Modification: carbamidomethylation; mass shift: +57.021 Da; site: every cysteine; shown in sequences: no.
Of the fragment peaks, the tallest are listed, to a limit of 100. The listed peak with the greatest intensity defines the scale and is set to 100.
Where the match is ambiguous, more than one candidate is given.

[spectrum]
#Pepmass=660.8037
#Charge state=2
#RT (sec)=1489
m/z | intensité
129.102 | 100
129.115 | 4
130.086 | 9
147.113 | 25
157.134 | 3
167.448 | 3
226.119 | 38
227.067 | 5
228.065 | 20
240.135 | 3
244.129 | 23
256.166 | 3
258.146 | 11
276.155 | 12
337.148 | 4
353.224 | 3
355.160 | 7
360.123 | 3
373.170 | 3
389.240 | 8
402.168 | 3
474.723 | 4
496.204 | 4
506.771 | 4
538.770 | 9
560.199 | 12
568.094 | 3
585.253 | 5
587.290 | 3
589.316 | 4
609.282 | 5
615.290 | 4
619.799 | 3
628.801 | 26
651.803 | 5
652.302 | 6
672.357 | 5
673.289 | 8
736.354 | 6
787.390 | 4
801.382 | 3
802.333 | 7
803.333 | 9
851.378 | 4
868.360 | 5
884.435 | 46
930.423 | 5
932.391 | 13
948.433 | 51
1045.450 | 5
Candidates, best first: {"(+42.01)-SDKPDM(+15.99)AEIEK": "almost certain, 99%"}
Modifications: acetylation on the N-terminus and oxidation on M6
Calculated monoisotopic mass: 1319.5915 Da
Mass error: +1.0 ppm
Backbone bonds with an ion: 9 of 10
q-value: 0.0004
Protein: Thymosin beta-4 (TMSB4X, P62328)
Position in protein: 2-12
Taxon: Homo sapiens
Neutral mass: 1319.593 Da
Order taken from the database: S1-D2
Annotated peaks:
* 129.102 = y1-H2O
* 130.086 = y1-NH3
* 147.113 = y1
* 227.067 = b2-H2O
* 258.146 = y2-H2O
* 276.155 = y2
* 355.160 = b3-H2O
* 360.123 = int PDM(+15.99)
* 373.170 = b3
* 389.240 = y3
* 402.168 = b7 2+
* 474.723 = y8 2+
* 506.771 = y9-CH4SO 2+
* 538.770 = y9 2+
* 560.199 = int PDM(+15.99)AE
* 585.253 = b5
* 589.316 = y5
* 628.801 = prec-CH4SO 2+
* 651.803 = prec-H2O 2+
* 652.302 = prec-NH3 2+
* 672.357 = y6-CH4SO
* 673.289 = int PDM(+15.99)AEI
* 736.354 = y6
* 803.333 = b7
* 851.378 = y7
* 884.435 = y8-CH4SO
* 930.423 = y8-H2O
* 948.433 = y8
* 1045.450 = b9

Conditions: The biological material was derived from Homo sapiens. Perchloric acid (5%) or heat extraction of MDA-MB-231 cells; FASP digestion with trypsin; 200 ng peptides on PepMap Neo C18, 65 min gradient, Vanquish Neo with Orbitrap Exploris 240, Top20 DDA HCD. Recorded for this sample: strain: MDA-MB-231; material: cells; health: breast adenocarcinoma; medium: DMEM with 10% fetal bovine serum; extract: perchloric acid extraction (5%). Cleavage enzyme: trypsin. Run on Orbitrap Exploris 240, fragmented with HCD.